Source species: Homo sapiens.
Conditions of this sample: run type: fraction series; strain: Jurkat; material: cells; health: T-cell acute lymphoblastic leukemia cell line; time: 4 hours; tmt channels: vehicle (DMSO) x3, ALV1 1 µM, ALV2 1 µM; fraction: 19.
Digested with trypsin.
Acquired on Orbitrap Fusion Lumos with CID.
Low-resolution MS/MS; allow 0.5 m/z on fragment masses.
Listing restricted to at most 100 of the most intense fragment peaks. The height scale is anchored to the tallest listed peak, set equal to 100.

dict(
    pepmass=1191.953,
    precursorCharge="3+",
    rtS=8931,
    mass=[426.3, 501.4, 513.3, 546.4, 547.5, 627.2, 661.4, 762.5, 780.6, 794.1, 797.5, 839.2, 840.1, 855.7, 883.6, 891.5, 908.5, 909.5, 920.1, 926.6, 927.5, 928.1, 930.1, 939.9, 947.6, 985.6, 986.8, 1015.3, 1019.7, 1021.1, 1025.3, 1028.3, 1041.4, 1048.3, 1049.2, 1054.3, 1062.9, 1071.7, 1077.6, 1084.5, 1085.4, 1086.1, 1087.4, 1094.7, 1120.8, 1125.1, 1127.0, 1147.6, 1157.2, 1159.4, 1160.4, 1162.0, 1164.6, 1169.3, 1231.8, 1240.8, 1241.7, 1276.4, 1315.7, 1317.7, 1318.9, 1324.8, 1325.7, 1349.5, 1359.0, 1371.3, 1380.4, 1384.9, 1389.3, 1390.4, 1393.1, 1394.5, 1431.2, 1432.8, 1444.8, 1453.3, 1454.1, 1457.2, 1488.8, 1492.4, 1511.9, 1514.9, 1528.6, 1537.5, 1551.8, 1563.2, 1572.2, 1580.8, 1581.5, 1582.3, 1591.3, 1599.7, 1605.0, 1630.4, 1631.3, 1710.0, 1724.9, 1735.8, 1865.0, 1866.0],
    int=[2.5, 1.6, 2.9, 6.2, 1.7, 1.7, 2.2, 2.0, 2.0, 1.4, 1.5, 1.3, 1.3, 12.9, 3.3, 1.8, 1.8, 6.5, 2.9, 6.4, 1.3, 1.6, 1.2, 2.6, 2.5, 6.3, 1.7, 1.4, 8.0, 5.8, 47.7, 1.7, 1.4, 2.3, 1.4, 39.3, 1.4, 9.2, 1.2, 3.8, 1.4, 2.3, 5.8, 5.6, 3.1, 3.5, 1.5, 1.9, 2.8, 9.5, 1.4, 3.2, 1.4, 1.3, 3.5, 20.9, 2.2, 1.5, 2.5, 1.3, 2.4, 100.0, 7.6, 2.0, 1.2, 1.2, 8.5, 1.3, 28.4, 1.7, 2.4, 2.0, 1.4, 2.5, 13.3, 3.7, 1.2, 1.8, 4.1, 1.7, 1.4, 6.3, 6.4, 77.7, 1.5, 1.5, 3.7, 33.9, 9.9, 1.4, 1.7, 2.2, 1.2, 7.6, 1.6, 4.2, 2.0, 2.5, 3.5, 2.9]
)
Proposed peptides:
  NSLVSPAQEPAPLQTAMEPQTTVVHNATDGIK[+229.1629], 99%
PTMs: a TMT 6/10/11-plex tag on K32
Chemical formula: C151[13C]4H254N41[15N]O52S
Theoretical neutral mass: 3572.8348 Da
Share of listed intensity explained: 75%
Bonds covered: 17 of 31
Organism: Homo sapiens
Precursor neutral mass: 3572.837 Da
Peak assignments: 546.4 (y3 +GIK[+229.1629]) | 661.4 (y4 +D) | 947.6 (y7 +NAT) | 1084.5 (y8 +H) | 1710.0 (y14) | 855.7 (y14^2) | 920.1 (y15^2 +E) | 985.6 (y16^2 +M) | 1021.1 (y17^2 +A) | 1071.7 (y18^2 +T) | 1240.8 (y21^2 +PLQ) | 1324.8 (y23^2 +PA) | 883.6 (y23^3) | 1389.3 (y24^2 +E) | 1453.3 (y25^2 +Q) | 1488.8 (y26^2 +A) | 1537.5 (y27^2 +P) | 1025.3 (y27^3) | 1580.8 (y28^2 +S) | 1054.3 (y28^3) | 1630.4 (y29^2 +V) | 926.6 (b9) | 1094.7 (b11 +PA) | 1432.8 (b14 +PLQ) | 1735.8 (b17 +TAM) | 1865.0 (b18 +E) | 1514.9 (b29^2) | 1231.8 (y21-H2O^2) | 1380.4 (y24-H2O^2) | 1528.6 (y27-H2O^2) | 909.5 (b9-NH3) | 547.5 (y3 iso1) | 927.5 (b9 iso1) | 1085.4 (y8 iso1) | 1866.0 (b18 iso1)